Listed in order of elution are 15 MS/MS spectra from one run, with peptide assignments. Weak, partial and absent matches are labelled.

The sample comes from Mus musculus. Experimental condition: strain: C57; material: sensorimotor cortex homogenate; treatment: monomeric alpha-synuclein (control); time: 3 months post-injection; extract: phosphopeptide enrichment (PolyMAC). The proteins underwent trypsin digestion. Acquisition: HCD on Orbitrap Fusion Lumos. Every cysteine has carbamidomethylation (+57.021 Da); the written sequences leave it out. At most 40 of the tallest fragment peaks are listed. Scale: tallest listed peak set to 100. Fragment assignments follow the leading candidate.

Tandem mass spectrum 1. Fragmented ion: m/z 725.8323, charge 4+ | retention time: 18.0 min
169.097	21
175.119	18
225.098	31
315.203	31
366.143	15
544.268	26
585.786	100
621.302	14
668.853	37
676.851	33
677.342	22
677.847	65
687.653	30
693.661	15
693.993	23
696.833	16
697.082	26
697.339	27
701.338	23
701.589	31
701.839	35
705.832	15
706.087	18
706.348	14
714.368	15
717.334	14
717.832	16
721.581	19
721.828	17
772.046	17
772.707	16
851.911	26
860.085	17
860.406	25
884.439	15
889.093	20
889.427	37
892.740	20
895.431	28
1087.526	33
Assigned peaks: {"175.119": "y1", "225.098": "b2", "701.338": "prec-H3PO4++++", "701.589": "prec-H3PO4++++ M+1", "701.839": "prec-H3PO4++++ M+2", "851.911": "y15++", "892.740": "y23+++", "895.431": "y16++"}
Peptide call: HSY(ph)TPTTSRSPQHFHRPGNEPSSGR
How sure: very weak
Next best: HSYT(ph)PTTSRSPQHFHRPGNEPSSGR, very weak; HSYTPTTSRS(ph)PQHFHRPGNEPSSGR, very weak

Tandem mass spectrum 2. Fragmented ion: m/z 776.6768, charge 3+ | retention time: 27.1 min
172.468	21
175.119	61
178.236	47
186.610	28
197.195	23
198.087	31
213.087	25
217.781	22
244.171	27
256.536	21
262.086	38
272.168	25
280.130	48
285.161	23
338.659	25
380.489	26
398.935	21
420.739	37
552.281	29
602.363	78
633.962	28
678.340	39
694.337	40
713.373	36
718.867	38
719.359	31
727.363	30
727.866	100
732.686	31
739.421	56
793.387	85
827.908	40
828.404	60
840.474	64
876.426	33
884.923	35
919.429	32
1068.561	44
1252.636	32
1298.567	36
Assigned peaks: {"175.119": "y1", "198.087": "b2-H2O", "420.739": "y7++", "602.363": "y5", "694.337": "y12++", "739.421": "y6", "793.387": "y14++", "827.908": "y15-H3PO4++", "828.404": "y15-H3PO4++ M+1", "840.474": "y7", "884.923": "y16-H3PO4++", "1068.561": "y9", "1252.636": "y11-CH4SO"}
Peptide call: QSVM(ox)NS(ph)PTATM(ox)NNTHSNILR
How sure: strong

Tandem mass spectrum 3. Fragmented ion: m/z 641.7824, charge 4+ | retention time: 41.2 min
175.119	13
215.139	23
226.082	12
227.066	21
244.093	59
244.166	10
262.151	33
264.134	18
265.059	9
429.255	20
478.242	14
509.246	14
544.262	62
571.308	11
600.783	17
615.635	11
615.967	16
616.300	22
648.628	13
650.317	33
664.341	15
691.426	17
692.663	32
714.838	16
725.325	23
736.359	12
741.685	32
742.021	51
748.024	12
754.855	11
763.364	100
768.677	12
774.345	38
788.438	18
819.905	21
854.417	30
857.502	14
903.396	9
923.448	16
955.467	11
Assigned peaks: {"175.119": "y1", "226.082": "b2-H2O", "227.066": "b2-NH3", "244.093": "b2", "262.151": "y2", "509.246": "y12+++", "600.783": "y9++", "650.317": "y10++", "714.838": "y11++", "725.325": "y18+++", "754.855": "y12-NH3++", "763.364": "y12++", "774.345": "y19+++", "819.905": "y13++", "854.417": "y14-H3PO4++"}
Peptide call: DQFGSSHS(ph)LPEVQQHMREESR
How sure: strong

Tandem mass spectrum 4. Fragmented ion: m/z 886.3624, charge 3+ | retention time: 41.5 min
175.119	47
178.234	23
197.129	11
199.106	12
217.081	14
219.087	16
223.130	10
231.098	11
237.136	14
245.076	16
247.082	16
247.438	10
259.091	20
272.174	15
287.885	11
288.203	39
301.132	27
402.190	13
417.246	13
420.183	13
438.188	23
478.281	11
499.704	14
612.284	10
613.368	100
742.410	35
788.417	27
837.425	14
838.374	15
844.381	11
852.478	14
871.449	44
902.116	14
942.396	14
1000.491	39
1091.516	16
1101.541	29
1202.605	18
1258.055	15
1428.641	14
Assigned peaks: {"175.119": "y1", "197.129": "internal-PV", "217.081": "internal-DT", "231.098": "internal-TE", "237.136": "internal-HV", "245.076": "internal-DE", "259.091": "internal-EE", "288.203": "y2", "301.132": "b2", "417.246": "y3", "420.183": "b3-H2O", "438.188": "b3", "499.704": "b8-H3PO4++", "613.368": "y5", "742.410": "y6", "871.449": "y7", "1000.491": "y8", "1101.541": "y9", "1202.605": "y10"}
Peptide call: YHHVNS(ph)YDEDDTTEEEPVEIR
How sure: strong
Next best: YHHVNSY(ph)DEDDTTEEEPVEIR, very weak

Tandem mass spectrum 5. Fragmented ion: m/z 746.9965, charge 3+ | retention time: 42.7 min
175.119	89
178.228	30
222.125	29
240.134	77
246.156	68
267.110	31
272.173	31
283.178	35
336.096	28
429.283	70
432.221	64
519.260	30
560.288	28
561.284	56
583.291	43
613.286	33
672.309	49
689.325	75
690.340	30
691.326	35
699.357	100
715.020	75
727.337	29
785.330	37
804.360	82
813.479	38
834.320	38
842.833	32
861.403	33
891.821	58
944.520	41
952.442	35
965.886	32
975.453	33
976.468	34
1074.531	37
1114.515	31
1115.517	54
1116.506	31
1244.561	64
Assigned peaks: {"175.119": "y1", "222.125": "b2-H2O", "240.134": "b2", "246.156": "y2", "432.221": "y4", "560.288": "y5", "689.325": "y6", "804.360": "y7", "1114.515": "y11-H3PO4"}
Peptide call: (pyro)-QKGSYLTHEAS(ph)GLDEQGEAR
How sure: moderate

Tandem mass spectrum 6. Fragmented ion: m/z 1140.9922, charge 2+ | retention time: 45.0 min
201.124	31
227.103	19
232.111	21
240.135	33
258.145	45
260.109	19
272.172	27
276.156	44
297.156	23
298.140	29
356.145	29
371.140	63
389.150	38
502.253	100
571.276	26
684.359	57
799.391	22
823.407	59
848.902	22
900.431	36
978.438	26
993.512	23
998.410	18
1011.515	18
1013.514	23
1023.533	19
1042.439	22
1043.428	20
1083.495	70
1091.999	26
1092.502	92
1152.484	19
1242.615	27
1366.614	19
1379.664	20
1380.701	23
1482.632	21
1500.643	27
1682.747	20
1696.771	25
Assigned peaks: {"201.124": "a2", "227.103": "internal-PE", "232.111": "internal-VC-CO", "258.145": "y2-H2O", "260.109": "internal-VC", "276.156": "y2", "356.145": "internal-PEE", "371.140": "b3-H2O", "389.150": "b3", "502.253": "y4", "571.276": "y5-H3PO4", "684.359": "y6-H3PO4", "799.391": "y7-H3PO4", "900.431": "y8-H3PO4", "998.410": "y8", "1013.514": "y9-H3PO4", "1091.999": "prec-H3PO4++", "1152.484": "b11-H2O", "1242.615": "y11-H3PO4", "1366.614": "b13-H2O", "1482.632": "b14-NH3"}
Peptide call: EVCVSGGDHTQLTDLS(ph)PEEK
How sure: very strong

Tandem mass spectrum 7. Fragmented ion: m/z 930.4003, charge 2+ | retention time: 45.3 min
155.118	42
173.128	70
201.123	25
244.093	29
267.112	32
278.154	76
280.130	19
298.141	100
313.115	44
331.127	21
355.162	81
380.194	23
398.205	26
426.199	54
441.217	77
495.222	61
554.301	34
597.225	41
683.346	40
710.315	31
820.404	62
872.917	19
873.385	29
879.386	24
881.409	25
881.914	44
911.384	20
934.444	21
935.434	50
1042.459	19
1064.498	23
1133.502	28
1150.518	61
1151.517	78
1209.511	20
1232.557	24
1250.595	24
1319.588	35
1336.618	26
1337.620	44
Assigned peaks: {"244.093": "internal-EN", "278.154": "y2", "298.141": "b3-H3PO4", "313.115": "internal-SEN-H2O", "331.127": "internal-SEN", "355.162": "b4-H3PO4", "380.194": "internal-HEI", "426.199": "b5-H3PO4", "441.217": "y3", "554.301": "y4", "683.346": "y5", "820.404": "y6", "881.409": "prec-H3PO4++", "881.914": "prec-H3PO4++ M+1", "934.444": "y7", "1133.502": "y9-NH3", "1150.518": "y9", "1151.517": "y9 M+1", "1232.557": "y10-NH3", "1319.588": "y11-NH3", "1336.618": "y11"}
Peptide call: S(ph)LDGASVSENHEIYMK
How sure: very strong

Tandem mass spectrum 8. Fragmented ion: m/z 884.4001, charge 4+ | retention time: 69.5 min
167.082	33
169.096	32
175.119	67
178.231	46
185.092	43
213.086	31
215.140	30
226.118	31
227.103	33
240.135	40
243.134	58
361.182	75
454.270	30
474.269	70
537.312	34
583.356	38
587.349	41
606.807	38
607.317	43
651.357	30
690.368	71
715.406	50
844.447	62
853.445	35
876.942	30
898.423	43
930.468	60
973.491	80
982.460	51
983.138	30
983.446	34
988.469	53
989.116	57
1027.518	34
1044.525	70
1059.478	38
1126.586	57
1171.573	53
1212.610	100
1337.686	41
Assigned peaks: {"175.119": "y1", "240.135": "internal-PAA", "361.182": "y3", "474.269": "y4", "587.349": "y5", "606.807": "y11++", "715.406": "y6", "844.447": "y7", "973.491": "y8", "1044.525": "y9", "1212.610": "y11"}
Peptide call: VDGPDVALKDS(ph)DQVAQSDGEESPAAEEQLLGER
How sure: weak
Next best: VDGPDVALKDSDQVAQSDGEES(ph)PAAEEQLLGER, very weak; VDGPDVALKDSDQVAQS(ph)DGEESPAAEEQLLGER, very weak

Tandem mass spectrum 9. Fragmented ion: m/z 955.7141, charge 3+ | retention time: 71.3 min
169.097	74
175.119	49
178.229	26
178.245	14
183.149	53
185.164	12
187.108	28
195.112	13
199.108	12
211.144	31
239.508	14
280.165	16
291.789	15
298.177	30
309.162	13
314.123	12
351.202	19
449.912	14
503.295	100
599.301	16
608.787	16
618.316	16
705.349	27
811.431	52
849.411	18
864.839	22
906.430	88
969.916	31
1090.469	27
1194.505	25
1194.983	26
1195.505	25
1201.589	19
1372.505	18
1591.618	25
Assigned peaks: {"169.097": "b2", "175.119": "y1", "183.149": "internal-PL-CO", "211.144": "internal-PL", "280.165": "internal-PLS-H2O", "298.177": "internal-PLS", "351.202": "b4-H2O", "503.295": "y5", "618.316": "y6", "705.349": "y7", "849.411": "y9", "906.430": "y10", "1090.469": "y12-H3PO4", "1372.505": "y14-H3PO4"}
Peptide call: APLSFTNPLHSDDS(ph)DS(ph)DGGSSDGAVTR
How sure: very weak
Next best: APLS(ph)FTNPLHSDDSDS(ph)DGGSSDGAVTR, very weak; APLSFTNPLHS(ph)DDSDS(ph)DGGSSDGAVTR, very weak; APLSFT(ph)NPLHSDDSDS(ph)DGGSSDGAVTR, very weak

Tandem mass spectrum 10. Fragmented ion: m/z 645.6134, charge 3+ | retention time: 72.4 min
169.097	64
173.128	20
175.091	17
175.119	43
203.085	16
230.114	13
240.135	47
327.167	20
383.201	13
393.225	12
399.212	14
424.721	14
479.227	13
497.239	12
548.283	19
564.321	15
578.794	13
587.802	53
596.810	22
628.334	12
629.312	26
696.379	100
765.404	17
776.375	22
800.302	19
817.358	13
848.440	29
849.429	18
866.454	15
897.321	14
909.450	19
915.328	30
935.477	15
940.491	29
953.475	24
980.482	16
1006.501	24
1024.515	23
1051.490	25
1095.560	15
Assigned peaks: {"175.091": "a2", "203.085": "b2", "629.312": "b6", "776.375": "b7", "800.302": "y6", "817.358": "y7-H3PO4", "897.321": "y7-H2O", "915.328": "y7"}
Peptide call: AMAQQVFMLDTQCS(ph)PK
How sure: strong

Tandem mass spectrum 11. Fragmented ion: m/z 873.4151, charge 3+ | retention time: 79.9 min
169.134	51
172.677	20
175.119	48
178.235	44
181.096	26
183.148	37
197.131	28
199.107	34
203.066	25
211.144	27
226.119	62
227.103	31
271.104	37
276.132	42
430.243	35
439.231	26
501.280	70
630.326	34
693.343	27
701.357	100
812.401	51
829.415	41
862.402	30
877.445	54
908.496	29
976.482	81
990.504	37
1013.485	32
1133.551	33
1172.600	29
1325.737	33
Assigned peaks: {"175.119": "y1", "183.148": "internal-PL-CO", "203.066": "internal-SD", "211.144": "internal-PL", "271.104": "b3-H2O", "276.132": "internal-FQ", "430.243": "y4", "439.231": "b9++", "501.280": "y5", "630.326": "y6", "701.357": "y7", "812.401": "y8-NH3", "829.415": "y8", "862.402": "y16-H2O++", "877.445": "b9", "976.482": "y9", "1172.600": "y11"}
Peptide call: SNSAPLIHGLSDSS(ph)PVFQAEAPSAR
How sure: weak
Next best: SNSAPLIHGLS(ph)DSSPVFQAEAPSAR, very weak; SNSAPLIHGLSDS(ph)SPVFQAEAPSAR, very weak

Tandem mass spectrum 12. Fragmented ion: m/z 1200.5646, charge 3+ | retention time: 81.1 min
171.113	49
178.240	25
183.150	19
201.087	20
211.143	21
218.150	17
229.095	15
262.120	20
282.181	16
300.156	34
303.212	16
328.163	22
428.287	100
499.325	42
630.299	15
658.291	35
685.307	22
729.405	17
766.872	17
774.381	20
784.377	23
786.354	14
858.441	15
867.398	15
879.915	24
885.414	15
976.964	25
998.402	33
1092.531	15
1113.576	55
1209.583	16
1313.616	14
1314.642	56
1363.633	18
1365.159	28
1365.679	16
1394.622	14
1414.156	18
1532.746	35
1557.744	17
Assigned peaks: {"171.113": "b2", "218.150": "y2", "282.181": "internal-APL", "300.156": "b3", "328.163": "internal-NNV", "428.287": "y4", "499.325": "y5", "685.307": "internal-PLSEEE", "774.381": "b7", "1113.576": "y11"}
Peptide call: VAEFNNVTPLSEEEVTSVKDMS(ph)PSAETEAPLAK
How sure: moderate
Next best: VAEFNNVT(ph)PLSEEEVTSVKDMSPSAETEAPLAK, very weak

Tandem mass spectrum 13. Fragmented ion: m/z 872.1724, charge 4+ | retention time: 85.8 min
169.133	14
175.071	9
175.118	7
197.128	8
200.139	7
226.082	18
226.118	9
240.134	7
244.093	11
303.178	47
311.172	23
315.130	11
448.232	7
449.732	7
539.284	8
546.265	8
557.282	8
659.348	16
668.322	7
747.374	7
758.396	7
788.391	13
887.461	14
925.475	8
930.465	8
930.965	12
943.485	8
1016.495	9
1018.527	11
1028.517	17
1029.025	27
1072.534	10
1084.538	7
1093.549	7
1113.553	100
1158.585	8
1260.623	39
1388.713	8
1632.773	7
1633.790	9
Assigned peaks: {"169.133": "internal-PV-CO", "175.071": "b2", "175.118": "y1", "197.128": "internal-PV", "244.093": "b3-H3PO4", "303.178": "y2", "311.172": "internal-PNV", "315.130": "b4-H3PO4", "448.232": "internal-PNVH", "539.284": "internal-PVNID", "546.265": "y4", "557.282": "y9++", "659.348": "y5", "668.322": "internal-PVNIDE", "788.391": "y6", "887.461": "y7", "930.465": "y15++", "930.965": "y15++ M+1", "1016.495": "y8", "1028.517": "y17++", "1029.025": "y17++ M+1", "1084.538": "y18-NH3++", "1113.553": "y9", "1260.623": "y10", "1388.713": "y11", "1632.773": "y13"}
Peptide call: SSS(ph)APNVHINTIEPVNIDEKFPEVELQDQR
How sure: weak
Next best: SSSAPNVHINT(ph)IEPVNIDEKFPEVELQDQR, weak; S(ph)SSAPNVHINTIEPVNIDEKFPEVELQDQR, very weak

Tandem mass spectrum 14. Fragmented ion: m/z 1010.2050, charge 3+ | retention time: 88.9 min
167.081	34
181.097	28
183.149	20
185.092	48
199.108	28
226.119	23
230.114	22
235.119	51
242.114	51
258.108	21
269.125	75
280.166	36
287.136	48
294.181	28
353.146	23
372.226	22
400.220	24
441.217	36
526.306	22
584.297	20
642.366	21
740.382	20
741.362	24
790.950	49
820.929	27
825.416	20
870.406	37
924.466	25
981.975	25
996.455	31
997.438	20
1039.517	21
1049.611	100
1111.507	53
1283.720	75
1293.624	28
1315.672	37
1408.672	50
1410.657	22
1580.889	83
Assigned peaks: {"230.114": "a2", "258.108": "b2", "642.366": "y12++", "790.950": "y15++", "981.975": "b18-NH3++", "1049.611": "y10", "1283.720": "y12", "1580.889": "y15"}
Peptide call: QEINS(ph)PTSTVVVIPSIPHPSLNHGLLAK
How sure: weak

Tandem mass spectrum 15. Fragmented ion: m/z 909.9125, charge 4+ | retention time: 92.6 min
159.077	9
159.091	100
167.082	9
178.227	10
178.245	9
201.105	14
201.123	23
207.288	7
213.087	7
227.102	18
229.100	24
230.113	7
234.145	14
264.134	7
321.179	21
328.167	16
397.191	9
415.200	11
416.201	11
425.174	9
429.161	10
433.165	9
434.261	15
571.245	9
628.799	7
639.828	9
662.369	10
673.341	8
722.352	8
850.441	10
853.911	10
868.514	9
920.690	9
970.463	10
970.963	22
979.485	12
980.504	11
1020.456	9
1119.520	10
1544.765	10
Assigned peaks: {"159.091": "imm W", "201.105": "internal-PM-CO", "201.123": "a2", "227.102": "internal-PE", "229.100": "internal-PM", "230.113": "internal-TQ", "234.145": "y2", "321.179": "y3", "328.167": "internal-PMV", "397.191": "b3-H2O", "415.200": "b3", "429.161": "internal-SPED", "434.261": "y4", "662.369": "y6", "850.441": "y8", "970.463": "y18-H3PO4++", "970.963": "y18-H3PO4++ M+1", "979.485": "y9", "1119.520": "y20++"}
Peptide call: DLWPMVSPEDTQSLSFSEES(ph)PSKETSLDISSK
How sure: weak
Next best: DLWPMVSPEDTQSLS(ph)FSEESPSKETSLDISSK, very weak; DLWPMVSPEDTQSLSFS(ph)EESPSKETSLDISSK, very weak; DLWPMVSPEDTQSLSFSEESPS(ph)KETSLDISSK, very weak